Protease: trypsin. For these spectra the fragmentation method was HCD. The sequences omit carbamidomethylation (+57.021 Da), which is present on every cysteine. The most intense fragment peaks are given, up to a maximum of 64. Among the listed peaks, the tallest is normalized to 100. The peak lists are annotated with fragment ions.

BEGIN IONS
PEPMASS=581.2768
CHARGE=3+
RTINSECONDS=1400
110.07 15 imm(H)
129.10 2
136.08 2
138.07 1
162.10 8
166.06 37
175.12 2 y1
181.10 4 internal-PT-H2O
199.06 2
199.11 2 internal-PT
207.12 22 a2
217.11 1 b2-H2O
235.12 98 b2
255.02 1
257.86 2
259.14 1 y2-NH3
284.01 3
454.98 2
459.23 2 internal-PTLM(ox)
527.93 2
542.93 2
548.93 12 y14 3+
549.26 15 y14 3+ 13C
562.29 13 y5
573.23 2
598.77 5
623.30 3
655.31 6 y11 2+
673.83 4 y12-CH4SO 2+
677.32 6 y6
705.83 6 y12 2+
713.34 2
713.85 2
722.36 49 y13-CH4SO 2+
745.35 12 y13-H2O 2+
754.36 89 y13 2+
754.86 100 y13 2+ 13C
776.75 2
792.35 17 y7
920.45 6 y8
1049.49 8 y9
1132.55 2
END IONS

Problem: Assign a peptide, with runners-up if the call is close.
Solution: PHPTLM(ox)EKDDSAQTR [99%]